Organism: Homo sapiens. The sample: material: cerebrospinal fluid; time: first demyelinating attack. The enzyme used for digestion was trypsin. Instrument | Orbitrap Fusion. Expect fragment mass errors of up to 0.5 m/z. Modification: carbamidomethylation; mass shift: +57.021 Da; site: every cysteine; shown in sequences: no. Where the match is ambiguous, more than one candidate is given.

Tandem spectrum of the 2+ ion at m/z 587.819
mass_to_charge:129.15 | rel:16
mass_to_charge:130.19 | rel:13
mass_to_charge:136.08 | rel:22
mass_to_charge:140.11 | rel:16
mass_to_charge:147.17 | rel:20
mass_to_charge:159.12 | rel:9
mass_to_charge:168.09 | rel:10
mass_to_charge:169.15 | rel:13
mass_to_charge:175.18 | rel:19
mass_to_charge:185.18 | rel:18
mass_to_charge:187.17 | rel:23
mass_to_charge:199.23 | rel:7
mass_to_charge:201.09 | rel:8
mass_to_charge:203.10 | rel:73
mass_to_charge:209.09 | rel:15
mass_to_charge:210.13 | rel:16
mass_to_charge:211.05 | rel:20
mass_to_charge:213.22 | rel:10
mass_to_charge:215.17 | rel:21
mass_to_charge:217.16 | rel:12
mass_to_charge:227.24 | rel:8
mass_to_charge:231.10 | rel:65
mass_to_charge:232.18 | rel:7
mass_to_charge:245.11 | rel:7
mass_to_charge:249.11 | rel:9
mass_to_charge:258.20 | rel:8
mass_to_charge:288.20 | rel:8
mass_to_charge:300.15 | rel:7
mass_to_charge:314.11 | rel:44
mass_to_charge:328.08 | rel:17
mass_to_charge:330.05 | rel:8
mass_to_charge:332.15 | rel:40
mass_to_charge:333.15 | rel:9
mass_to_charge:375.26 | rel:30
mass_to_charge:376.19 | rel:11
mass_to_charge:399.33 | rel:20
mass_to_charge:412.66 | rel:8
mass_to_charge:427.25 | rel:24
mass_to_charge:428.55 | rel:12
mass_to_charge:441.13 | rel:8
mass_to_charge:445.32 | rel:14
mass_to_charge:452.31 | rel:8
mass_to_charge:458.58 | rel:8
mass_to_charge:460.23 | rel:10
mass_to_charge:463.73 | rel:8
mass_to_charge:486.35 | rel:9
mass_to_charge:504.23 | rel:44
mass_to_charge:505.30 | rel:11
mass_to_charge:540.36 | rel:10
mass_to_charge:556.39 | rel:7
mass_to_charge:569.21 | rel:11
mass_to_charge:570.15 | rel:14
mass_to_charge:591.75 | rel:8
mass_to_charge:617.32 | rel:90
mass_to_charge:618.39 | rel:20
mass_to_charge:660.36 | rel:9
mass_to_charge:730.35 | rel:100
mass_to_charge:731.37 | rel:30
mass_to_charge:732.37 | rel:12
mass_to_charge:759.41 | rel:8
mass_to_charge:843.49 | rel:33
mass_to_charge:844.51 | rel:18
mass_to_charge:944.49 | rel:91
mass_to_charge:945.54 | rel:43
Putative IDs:
1. TETLLLQ[Deamidated]AER, 95%
PTMs: deamidation on Q7; Elemental formula: C50H87N13O19; Calculated mass: 1173.6241 Da; Explained intensity: 61%; Protein match: NELL2-interacting cell ontogeny regulator 1 (NICOL1, Q5BLP8); Protein positions: 75-84
Assigned peaks: 175.18 = y_1; 375.26 = y_3; 504.23 = y_4; 617.32 = y_5; 730.35 = y_6; 843.49 = y_7; 944.49 = y_8; 231.10 = b_2; 332.15 = b_3; 445.32 = b_4; 300.15 = y_5-H2O 2+; 463.73 = y_8-H2O 2+; 314.11 = b_3-H2O; 427.25 = b_4-H2O; 540.36 = b_5-H2O; 203.10 = a_2; 505.30 = y_4 isotope; 618.39 = y_5 isotope; 731.37 = y_6 isotope; 844.51 = y_7 isotope; 945.54 = y_8 isotope